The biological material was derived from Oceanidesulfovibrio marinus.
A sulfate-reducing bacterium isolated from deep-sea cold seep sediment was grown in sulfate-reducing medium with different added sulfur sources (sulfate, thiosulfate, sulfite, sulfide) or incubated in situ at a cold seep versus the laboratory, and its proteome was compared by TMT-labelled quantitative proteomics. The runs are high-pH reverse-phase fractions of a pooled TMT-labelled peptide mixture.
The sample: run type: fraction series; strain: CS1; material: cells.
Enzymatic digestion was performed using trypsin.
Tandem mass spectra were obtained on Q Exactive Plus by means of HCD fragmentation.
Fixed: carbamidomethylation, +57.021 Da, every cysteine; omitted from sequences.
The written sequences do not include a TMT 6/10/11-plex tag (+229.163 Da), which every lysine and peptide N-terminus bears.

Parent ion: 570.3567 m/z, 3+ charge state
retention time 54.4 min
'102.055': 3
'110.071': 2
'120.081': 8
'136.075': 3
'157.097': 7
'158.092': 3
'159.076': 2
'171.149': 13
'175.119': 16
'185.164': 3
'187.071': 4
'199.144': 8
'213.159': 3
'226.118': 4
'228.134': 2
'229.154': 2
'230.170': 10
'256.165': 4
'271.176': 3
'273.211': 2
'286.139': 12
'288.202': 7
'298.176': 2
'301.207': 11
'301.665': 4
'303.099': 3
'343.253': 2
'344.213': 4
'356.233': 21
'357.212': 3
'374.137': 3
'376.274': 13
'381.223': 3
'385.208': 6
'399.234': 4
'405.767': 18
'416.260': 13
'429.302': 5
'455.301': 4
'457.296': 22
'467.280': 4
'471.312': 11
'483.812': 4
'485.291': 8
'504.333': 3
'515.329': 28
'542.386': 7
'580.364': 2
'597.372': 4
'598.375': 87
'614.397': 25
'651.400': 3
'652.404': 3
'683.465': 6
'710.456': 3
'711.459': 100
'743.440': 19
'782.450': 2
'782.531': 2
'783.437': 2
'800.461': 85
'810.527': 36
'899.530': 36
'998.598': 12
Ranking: {"APSLIVVGEVVQLR": "firm"}
Elemental formula: C75[13C]4H138N19[15N]O21
Intensity explained: 82%
Bonds covered: 12 of 13
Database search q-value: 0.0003
From protein: uroporphyrinogen-III C-methyltransferase (cobA, A0ABX6NLR4)
Species: Oceanidesulfovibrio marinus
Precursor neutral mass: 1708.048 Da
Order not shown by the fragments: P2-S3
Peak assignments:
- imm E, 102.055
- int. VG, 157.097
- y1-NH3, 158.092
- int. GE-CO, 159.076
- int. VV-CO, 171.149
- y1, 175.119
- int. IV-CO, 185.164
- int. GE, 187.071
- int. VV, 199.144
- int. IV, 213.159
- int. VQ, 228.134
- intact tag, 230.170
- int. VVG, 256.165
- y2-NH3, 271.176
- a1, 273.211
- int. VGE, 286.139
- y2, 288.202
- int. PSL, 298.176
- b1, 301.207
- int. VVGE, 385.208
- y3-NH3, 399.234
- y3, 416.260
- a3, 457.296
- b3-H2O, 467.280
- b3, 485.291
- y4, 515.329
- b4-H2O, 580.364
- y5-NH3, 597.372
- b4, 598.375
- y5, 614.397
- a5, 683.465
- b5, 711.459
- y6, 743.440
- y7-H2O, 782.450
- a6, 782.531
- y7-NH3, 783.437
- y7, 800.461
- b6, 810.527
- y8, 899.530
- y9, 998.598